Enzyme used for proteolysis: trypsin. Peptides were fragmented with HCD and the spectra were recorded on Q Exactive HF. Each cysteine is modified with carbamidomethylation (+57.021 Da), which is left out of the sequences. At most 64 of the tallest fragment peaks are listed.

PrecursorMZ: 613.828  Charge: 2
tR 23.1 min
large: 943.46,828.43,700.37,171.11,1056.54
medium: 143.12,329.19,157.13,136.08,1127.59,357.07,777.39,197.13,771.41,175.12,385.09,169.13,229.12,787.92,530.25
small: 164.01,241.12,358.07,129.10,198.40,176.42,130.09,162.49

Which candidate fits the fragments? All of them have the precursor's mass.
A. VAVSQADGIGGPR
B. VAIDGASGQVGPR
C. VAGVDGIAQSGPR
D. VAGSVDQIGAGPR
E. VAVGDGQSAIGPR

(B)
Ion types: b and y; matched: 5 for A, 9 for B, 5 for C, 5 for D and 5 for E.

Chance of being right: 99%
Peak annotations:
143.12	a2+
171.11	b2+
175.12	y1+
229.12	internal-ID
329.19	y3+
700.37	y7+
771.41	y8+
828.43	y9+
943.46	y10+
1056.54	y11+
1127.59	y12+